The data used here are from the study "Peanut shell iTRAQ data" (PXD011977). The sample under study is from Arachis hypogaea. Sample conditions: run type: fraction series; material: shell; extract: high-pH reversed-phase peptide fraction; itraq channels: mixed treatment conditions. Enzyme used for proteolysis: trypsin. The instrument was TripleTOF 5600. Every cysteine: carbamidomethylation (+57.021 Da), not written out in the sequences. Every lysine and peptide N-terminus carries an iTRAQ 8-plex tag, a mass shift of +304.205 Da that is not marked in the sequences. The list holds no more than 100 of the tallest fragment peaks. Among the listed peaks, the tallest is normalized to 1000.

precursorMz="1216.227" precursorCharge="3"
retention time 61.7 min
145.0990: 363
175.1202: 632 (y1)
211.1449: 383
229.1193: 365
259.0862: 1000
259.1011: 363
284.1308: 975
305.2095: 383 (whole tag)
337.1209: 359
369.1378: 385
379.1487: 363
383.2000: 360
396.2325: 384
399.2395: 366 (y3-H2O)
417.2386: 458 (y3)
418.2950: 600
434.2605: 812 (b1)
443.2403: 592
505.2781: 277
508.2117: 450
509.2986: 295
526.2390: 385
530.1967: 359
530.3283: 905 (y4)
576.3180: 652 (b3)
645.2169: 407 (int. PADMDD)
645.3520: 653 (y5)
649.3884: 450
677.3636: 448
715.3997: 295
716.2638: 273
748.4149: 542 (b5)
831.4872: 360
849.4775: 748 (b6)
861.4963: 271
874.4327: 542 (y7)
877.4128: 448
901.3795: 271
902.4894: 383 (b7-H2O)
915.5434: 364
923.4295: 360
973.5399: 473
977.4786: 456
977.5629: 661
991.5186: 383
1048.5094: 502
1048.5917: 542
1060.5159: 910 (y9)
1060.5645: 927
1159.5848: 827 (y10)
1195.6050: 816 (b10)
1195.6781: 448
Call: EAATATAGAFPADMDDAYDWLVSVNDDILER
Chance of being right: 0.90
Modifications: only the fixed ones; Formula: C152[13C]7H240N39[15N]O56S; Calculated monoisotopic mass: 3645.7088 Da; Backbone bonds with an ion: 12 of 30; Protein match: HRDC domain-containing protein (Ahy_A10g047141, A0A445B1N3); Position in protein: 82-112; Measured neutral mass: 3645.659 Da